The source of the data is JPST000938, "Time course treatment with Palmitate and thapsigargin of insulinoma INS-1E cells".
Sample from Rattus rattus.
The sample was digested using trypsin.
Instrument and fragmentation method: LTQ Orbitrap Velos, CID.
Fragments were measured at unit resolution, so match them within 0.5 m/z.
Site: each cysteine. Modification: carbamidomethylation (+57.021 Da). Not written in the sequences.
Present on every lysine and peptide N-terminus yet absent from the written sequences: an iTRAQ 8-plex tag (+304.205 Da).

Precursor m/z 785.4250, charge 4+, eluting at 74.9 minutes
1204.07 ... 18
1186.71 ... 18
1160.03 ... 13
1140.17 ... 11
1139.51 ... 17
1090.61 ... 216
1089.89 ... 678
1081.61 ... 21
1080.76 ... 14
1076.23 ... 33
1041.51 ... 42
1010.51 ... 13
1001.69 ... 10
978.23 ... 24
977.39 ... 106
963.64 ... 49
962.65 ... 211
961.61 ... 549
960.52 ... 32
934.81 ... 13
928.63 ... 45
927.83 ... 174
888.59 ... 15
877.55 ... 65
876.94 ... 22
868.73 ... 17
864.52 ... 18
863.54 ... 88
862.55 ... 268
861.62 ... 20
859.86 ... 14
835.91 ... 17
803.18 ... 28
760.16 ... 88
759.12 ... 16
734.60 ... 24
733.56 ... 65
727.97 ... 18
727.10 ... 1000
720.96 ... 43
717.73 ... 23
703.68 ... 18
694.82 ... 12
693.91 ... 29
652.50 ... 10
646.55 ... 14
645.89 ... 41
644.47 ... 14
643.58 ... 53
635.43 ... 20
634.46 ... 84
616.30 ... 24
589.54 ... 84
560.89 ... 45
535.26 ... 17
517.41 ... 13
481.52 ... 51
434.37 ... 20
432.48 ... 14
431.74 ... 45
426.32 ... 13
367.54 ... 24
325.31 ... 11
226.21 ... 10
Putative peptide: ETVVEVPQVTW(+31.99)EDIGGLEDVKR, 90%
Calculated mass: 3137.6706 Da
Precursor error: +0.1 ppm
Cleavages seen: 8 of 21
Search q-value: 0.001
From protein: Transitional endoplasmic reticulum ATPase (Vcp, P46462)
Position in protein: 466-487
Neutral mass: 3137.671 Da
Explained peaks:
1204.07 ... 18 (none)
1186.71 ... 18 (none)
1160.03 ... 13 (none)
1140.17 ... 11 (none)
1139.51 ... 17 (none)
1090.61 ... 216 (none)
1089.89 ... 678 (y16(2+))
1081.61 ... 21 (none)
1080.76 ... 14 (none)
1076.23 ... 33 (none)
1041.51 ... 42 (none)
1010.51 ... 13 (none)
1001.69 ... 10 (none)
978.23 ... 24 (none)
977.39 ... 106 (y14(2+))
963.64 ... 49 (none)
962.65 ... 211 (b6+i)
961.61 ... 549 (b6)
960.52 ... 32 (none)
934.81 ... 13 (none)
928.63 ... 45 (none)
927.83 ... 174 (y13(2+))
888.59 ... 15 (none)
877.55 ... 65 (none)
876.94 ... 22 (y12(2+))
868.73 ... 17 (none)
864.52 ... 18 (none)
863.54 ... 88 (b5+i)
862.55 ... 268 (b5)
861.62 ... 20 (none)
859.86 ... 14 (none)
835.91 ... 17 (none)
803.18 ... 28 (none)
760.16 ... 88 (y17(3+))
759.12 ... 16 (none)
734.60 ... 24 (b4+i)
733.56 ... 65 (b4)
727.97 ... 18 (none)
727.10 ... 1000 (y16(3+))
720.96 ... 43 (none)
717.73 ... 23 (none)
703.68 ... 18 (none)
694.82 ... 12 (none)
693.91 ... 29 (none)
652.50 ... 10 (none)
646.55 ... 14 (none)
645.89 ... 41 (none)
644.47 ... 14 (none)
643.58 ... 53 (none)
635.43 ... 20 (b3+i)
634.46 ... 84 (b3)
616.30 ... 24 (b3-18)
589.54 ... 84 (y8(2+) or y2-18)
560.89 ... 45 (y7(2+))
535.26 ... 17 (none)
517.41 ... 13 (none)
481.52 ... 51 (none)
434.37 ... 20 (none)
432.48 ... 14 (none)
431.74 ... 45 (none)
426.32 ... 13 (none)
367.54 ... 24 (none)
325.31 ... 11 (none)
226.21 ... 10 (none)